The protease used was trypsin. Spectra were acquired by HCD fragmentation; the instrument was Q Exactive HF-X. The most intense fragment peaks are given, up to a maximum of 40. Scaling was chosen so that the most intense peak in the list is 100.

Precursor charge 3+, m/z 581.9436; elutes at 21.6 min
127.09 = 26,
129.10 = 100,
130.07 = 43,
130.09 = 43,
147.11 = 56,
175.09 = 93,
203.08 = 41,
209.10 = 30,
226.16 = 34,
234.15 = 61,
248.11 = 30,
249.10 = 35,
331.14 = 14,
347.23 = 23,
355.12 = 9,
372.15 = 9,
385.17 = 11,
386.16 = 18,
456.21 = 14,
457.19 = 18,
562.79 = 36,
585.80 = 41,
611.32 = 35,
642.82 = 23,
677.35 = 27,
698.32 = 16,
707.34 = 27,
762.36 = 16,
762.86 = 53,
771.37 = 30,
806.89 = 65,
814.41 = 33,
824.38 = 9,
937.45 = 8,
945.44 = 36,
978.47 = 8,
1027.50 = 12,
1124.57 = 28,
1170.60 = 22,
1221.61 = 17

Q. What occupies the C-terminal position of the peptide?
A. K (lysine).

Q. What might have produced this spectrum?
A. MAQENPKMHNSEISK
Reliability: 99%

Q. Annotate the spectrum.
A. 147.11 y1+; 234.15 y2+; 347.23 y3+; 677.35 y6+; 814.41 y7+; 945.44 y8+; 1170.60 y10+; 585.80 y10++; 642.82 y11++; 707.34 y12++; 771.37 y13++; 806.89 y14++; 203.08 b2+; 331.14 b3+; 129.10 y1-H2O+; 130.09 y1-NH3+; 762.36 y13-H2O++; 762.86 y13-NH3++; 175.09 a2+; 226.16 int(PK); 372.15 int(QEN)

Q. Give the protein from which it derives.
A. Transcription factor SOX-14 (Sox14, Q04892), residues 26 to 40; the same sequence is also encoded elsewhere (other genes: 3).

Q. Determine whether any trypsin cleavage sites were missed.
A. Missed sites: 1, after K7.